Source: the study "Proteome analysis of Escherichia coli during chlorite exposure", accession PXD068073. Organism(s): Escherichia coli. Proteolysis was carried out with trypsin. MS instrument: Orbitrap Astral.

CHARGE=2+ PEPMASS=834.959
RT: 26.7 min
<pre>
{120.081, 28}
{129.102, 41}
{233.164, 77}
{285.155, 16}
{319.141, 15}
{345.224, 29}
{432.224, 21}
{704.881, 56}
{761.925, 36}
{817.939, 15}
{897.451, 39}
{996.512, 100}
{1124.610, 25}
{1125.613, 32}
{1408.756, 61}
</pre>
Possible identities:
#1 FIGGGLKYPYVEGLR | 0.90
Modified residues: none | Molecular formula: C80H121N19O20 | Theoretical neutral mass: 1667.9035 Da | Matched intensity: 75% | Protein: Protein-methionine-sulfoxide reductase catalytic subunit MsrP (msrP, Q8XB74) | Taxon: Escherichia coli | Precursor neutral mass: 1667.903 Da | Order not fixed by the main ion series: F1-I2, Y8-E12, G13-R15
Fragment ions:
- imm(F), 120.081
- a2, 233.164
- IGGG internal, 285.155
- y3, 345.224
- b5, 432.224
- y13++, 704.881
- y8, 996.512
- y9, 1124.610
- y9 isotope, 1125.613
- y13, 1408.756